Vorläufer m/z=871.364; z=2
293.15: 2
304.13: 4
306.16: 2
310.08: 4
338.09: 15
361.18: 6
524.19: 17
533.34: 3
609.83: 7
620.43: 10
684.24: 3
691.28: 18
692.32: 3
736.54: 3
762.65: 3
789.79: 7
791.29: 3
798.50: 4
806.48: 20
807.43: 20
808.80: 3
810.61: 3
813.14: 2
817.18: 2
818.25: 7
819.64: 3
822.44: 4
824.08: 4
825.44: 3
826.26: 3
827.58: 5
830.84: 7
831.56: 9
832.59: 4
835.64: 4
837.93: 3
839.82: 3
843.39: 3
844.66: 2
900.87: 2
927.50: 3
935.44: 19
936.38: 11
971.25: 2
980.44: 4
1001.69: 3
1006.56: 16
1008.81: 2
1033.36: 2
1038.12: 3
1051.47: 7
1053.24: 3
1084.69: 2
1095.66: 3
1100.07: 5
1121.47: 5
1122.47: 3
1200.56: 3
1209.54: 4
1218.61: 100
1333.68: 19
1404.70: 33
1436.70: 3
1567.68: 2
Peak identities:
y2 306.16
y4 533.34
y5 620.43
y6 691.28
y7 806.48
y8 935.44
y9 1006.56
y11 1218.61
y11++ 609.83
y12 1333.68
y13 1404.70
b2 338.09
b4 524.19
b9 1051.47
b10 1122.47
b11 1209.54
b13 1436.70
b14 1567.68
y11-H2O 1200.56
b9-H2O 1033.36
y6 isotope 692.32
Matches:
1. YC[+71.0371]ADPDAEDASNIMR [0.75]
Neutral mass: 1740.713 Da

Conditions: The study's record names Mus musculus and Rattus norvegicus. Conditions of this sample: material: brain membrane fraction; treatment: affinity purification with anti-NRX1-3; method: Orbitrap Elite, CID top10. Digestion enzyme: trypsin. Peptides were fragmented with CID. The fragment scans are low resolution (about ±0.5 m/z).